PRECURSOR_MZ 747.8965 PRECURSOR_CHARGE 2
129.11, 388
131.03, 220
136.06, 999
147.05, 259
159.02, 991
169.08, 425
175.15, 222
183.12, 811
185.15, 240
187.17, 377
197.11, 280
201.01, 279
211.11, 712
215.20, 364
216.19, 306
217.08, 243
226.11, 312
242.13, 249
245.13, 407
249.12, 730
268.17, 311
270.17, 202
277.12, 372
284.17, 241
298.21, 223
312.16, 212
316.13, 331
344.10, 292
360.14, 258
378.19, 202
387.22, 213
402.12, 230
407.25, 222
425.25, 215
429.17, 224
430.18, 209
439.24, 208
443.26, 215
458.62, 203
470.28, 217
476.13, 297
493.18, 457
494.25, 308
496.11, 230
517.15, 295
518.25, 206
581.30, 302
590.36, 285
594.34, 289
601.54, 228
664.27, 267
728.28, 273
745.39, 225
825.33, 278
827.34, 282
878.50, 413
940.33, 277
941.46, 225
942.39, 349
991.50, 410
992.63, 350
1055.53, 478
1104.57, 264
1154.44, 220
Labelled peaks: -
Best hit: no peptide assigned
Observed mass: 1493.778 Da

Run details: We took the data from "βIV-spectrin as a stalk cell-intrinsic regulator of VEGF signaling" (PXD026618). organism=Mus musculus. Experimental condition: material: endothelial cells. Tandem mass spectra were obtained on Orbitrap Fusion Lumos. Low-resolution MS/MS; allow 0.5 m/z on fragment masses.